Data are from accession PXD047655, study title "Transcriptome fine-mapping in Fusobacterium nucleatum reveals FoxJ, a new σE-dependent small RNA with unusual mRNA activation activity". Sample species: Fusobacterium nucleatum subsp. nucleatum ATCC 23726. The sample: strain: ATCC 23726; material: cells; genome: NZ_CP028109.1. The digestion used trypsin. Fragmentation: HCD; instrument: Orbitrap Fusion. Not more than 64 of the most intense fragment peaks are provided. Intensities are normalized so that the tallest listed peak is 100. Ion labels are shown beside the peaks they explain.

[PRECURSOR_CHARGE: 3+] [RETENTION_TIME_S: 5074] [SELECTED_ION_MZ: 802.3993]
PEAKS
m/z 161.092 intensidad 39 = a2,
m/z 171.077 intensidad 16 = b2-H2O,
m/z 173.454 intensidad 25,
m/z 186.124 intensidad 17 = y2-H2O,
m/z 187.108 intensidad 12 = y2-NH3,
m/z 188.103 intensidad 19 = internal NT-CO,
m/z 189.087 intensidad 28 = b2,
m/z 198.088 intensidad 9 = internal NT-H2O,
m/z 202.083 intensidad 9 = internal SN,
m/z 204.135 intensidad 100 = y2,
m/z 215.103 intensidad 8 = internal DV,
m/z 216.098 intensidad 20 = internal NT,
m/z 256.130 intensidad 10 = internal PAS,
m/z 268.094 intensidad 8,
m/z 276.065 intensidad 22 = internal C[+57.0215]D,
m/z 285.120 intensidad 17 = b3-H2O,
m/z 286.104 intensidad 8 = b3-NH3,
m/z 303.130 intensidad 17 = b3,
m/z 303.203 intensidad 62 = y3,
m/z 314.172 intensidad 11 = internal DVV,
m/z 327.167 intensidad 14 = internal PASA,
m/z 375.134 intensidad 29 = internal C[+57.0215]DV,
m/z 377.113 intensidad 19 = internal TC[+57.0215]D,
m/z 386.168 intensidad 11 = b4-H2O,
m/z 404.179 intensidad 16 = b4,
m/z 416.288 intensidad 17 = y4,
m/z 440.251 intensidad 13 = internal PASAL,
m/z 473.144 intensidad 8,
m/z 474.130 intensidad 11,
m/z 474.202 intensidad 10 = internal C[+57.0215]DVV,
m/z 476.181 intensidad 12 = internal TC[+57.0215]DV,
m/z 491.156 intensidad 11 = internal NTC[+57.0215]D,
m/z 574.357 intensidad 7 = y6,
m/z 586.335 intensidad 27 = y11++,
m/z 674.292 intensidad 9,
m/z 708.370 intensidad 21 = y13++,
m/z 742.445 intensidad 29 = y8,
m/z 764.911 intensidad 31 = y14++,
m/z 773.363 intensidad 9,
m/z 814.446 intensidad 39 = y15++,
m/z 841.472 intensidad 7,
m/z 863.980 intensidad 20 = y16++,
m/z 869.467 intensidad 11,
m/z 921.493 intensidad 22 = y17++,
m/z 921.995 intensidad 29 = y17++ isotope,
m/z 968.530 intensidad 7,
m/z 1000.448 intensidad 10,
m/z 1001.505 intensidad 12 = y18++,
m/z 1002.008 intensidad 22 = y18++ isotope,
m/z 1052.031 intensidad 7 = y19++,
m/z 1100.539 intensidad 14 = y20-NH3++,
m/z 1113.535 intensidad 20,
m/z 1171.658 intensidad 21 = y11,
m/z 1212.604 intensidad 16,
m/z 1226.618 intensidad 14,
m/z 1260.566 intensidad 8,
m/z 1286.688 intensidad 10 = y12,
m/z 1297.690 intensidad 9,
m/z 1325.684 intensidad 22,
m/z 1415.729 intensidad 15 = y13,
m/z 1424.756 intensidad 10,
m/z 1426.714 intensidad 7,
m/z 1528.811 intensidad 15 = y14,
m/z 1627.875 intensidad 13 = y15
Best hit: TSNTC[+57.0215]DVVLEDC[+57.0215]RIPASALVGK, firm, 99%
Elemental formula: C99H169N29O36S2
Protein: Acyl-CoA dehydrogenase, C-terminal domain protein (acdA, D5REL3)
Taxon: Fusobacterium nucleatum
Order not shown by the fragments: T1-S2, C12-I14, P15-A16, S17-A18, G21-K22